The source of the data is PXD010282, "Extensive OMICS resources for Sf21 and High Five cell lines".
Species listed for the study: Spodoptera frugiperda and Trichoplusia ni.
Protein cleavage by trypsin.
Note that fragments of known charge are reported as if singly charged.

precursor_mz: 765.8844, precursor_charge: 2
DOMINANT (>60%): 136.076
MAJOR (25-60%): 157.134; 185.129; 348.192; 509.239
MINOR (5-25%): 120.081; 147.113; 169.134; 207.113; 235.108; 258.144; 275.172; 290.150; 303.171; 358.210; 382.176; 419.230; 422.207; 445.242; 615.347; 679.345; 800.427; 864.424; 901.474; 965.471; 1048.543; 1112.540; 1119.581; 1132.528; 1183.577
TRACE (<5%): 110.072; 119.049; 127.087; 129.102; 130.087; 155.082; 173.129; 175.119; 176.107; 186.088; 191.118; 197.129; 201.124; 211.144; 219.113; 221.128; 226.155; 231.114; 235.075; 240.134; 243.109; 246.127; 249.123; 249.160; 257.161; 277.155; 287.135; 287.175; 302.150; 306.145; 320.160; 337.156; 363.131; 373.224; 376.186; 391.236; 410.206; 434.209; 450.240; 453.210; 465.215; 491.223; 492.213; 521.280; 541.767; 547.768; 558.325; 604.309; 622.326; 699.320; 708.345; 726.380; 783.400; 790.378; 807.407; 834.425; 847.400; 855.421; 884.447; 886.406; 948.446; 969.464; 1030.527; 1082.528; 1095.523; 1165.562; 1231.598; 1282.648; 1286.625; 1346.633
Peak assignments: 147.113 is y1; 275.172 is y2; 422.207 is y3; 509.239 is y4; 622.326 is y5; 679.345 is y6; 807.407 is y7; 864.424 is y8; 965.471 is y9; 1112.540 is y10; 1183.577 is y11; 1346.633 is y12; 185.129 is b2; 348.192 is b3; 419.230 is b4; 129.102 is y1-H2O; 130.087 is y1-NH3; 257.161 is y2-H2O; 258.144 is y2-NH3; 358.210 is y3-CH4SO; 445.242 is y4-CH4SO; 492.213 is y4-NH3; 558.325 is y5-CH4SO; 604.309 is y5-H2O; 615.347 is y6-CH4SO; 790.378 is y7-NH3; 800.427 is y8-CH4SO; 847.400 is y8-NH3; 901.474 is y9-CH4SO; 948.446 is y9-NH3; 1048.543 is y10-CH4SO; 1095.523 is y10-NH3; 547.768 is y10-H2O 2+; 1119.581 is y11-CH4SO; 1165.562 is y11-H2O; 1282.648 is y12-CH4SO; 157.134 is a2; 391.236 is a4; 173.129 is int IS-CO; 186.088 is int GQ; 191.118 is int AF-CO; 201.124 is int IS; 207.113 is int YA-CO; 219.113 is int AF; 221.128 is int FT-CO; 231.114 is int FT-H2O; 235.075 is int SM(+15.99); 235.108 is int YA; 243.109 is int GQG; 249.123 is int FT; 249.160 is int LY-CO; 277.155 is int LY; 287.135 is int TGQ; 302.150 is int AFT-H2O; 306.145 is int FTG; 320.160 is int AFT; 363.131 is int SM(+15.99)Q; 382.176 is int YAF; 120.081 is immonium F; 136.076 is immonium Y
Suggested sequence: ALYAFTGQGISM(+15.99)QK
Conf.: very high, 99%
Molecular formula: C68H107N17O21S
Theoretical neutral mass: 1529.7548 Da
Bonds covered: 12 of 13
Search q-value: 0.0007
Order taken from the database: A1-L2